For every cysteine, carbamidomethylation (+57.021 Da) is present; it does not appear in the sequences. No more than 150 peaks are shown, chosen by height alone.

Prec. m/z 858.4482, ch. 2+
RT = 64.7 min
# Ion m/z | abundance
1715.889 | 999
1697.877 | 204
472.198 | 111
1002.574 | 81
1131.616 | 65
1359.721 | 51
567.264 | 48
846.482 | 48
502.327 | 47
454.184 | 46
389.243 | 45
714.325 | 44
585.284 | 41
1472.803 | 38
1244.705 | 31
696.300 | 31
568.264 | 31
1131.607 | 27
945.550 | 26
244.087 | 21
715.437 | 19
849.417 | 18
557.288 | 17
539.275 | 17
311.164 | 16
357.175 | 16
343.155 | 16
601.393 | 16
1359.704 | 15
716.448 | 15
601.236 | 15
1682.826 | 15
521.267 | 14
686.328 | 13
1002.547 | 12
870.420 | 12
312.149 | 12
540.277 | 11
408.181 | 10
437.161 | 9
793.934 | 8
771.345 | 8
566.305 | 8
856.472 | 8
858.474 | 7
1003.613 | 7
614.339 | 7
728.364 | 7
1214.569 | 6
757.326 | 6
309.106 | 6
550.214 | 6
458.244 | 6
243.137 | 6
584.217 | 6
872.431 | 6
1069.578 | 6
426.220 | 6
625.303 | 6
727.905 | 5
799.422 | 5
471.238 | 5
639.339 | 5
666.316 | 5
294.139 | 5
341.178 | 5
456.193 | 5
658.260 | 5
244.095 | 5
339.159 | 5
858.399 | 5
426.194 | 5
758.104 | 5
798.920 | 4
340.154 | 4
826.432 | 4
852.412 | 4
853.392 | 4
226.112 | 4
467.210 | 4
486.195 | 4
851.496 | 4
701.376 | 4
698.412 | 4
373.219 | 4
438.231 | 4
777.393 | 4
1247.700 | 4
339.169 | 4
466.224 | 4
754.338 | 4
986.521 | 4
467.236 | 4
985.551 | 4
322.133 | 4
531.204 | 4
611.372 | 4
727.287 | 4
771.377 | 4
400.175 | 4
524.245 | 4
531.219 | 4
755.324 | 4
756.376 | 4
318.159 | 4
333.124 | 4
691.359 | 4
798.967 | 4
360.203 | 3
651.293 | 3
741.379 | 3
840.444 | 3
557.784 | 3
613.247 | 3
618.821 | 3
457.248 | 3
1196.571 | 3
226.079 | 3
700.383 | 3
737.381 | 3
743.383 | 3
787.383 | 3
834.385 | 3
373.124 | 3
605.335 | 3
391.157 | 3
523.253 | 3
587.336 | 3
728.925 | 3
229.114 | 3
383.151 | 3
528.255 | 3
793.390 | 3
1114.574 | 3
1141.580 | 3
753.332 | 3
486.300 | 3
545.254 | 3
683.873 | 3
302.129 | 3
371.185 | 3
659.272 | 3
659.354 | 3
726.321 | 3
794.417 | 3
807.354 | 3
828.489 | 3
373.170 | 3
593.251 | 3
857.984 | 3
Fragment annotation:
m/z 389.24: y3
m/z 502.33: y4
m/z 601.39: y5
m/z 715.44: y6
m/z 846.48: y7
m/z 945.55: y8
m/z 1002.57: y9
m/z 1131.62: y10
m/z 566.31: y10++
m/z 1244.71: y11
m/z 1359.72: y12
m/z 1472.80: y13
m/z 793.93: y14++
m/z 244.10: b2
m/z 357.18: b3
m/z 472.20: b4
m/z 585.28: b5
m/z 714.33: b6
m/z 771.35: b7
m/z 870.42: b8
m/z 1214.57: b11
m/z 698.41: y6-NH3
m/z 985.55: y9-NH3
m/z 1114.57: y10-NH3
m/z 614.34: y11-NH3++
m/z 727.91: y13-H2O++
m/z 226.08: b2-H2O
m/z 339.16: b3-H2O
m/z 340.15: b3-NH3
m/z 454.18: b4-H2O
m/z 567.26: b5-H2O
m/z 753.33: b7-H2O
m/z 852.41: b8-H2O
m/z 853.39: b8-NH3
m/z 1196.57: b11-H2O
m/z 557.29: a5
m/z 686.33: a6
m/z 1715.89: parent
m/z 471.24: internal LDIE
m/z 568.26: b5-H2O 13C
Potential peptides:
  ENLDIEGVMNVLNKK (prob. 0.99)
Precursor error: -6.1 ppm
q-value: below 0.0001

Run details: Peptides were produced with trypsin as the protease.